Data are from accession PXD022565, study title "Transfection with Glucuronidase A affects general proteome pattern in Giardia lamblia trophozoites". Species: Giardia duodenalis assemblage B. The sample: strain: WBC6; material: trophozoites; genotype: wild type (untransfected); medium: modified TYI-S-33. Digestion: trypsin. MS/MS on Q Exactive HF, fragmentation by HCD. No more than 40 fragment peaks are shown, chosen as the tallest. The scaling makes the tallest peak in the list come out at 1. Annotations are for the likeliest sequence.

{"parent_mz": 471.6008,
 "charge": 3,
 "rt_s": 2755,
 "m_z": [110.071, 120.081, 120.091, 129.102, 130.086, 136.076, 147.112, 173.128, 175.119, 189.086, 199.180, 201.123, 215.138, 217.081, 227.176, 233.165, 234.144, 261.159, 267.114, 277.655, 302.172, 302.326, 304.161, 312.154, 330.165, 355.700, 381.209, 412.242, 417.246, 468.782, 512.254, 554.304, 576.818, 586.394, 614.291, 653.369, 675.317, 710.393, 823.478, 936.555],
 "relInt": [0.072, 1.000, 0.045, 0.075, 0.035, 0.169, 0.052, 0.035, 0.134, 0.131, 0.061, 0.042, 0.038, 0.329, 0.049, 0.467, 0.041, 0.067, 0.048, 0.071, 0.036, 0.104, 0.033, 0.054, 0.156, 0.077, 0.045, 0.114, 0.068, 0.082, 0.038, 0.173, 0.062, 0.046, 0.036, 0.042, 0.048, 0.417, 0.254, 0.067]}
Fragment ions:
Imm-F	120.081
a2	233.165
y6	710.393
int. SE	217.081
y7	823.478
y4	554.304
int. LSE	330.165
y1	175.119
int. SE-CO	189.086
y7^2+	412.242
y8^2+	468.782
y6^2+	355.700
Imm-H	110.071
y4^2+	277.655
y3	417.246
b2	261.159
y8	936.555
y10^2+	576.818
int. IL-CO	199.180
int. LSE-H2O	312.154
int. IL	227.176
int. LS	201.123
y5	653.369
int. LS-CO	173.128
y2	304.161
Match: FLSEILGVHLER, 0.99
Mods: none | Calculated monoisotopic mass: 1411.7823 Da | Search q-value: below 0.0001 | Source protein: Heat repeat family protein/ Importin beta-3 subunit (QR46_4337, A0A132NNN8) | Taxon: Giardia duodenalis | Measured neutral mass: 1411.781 Da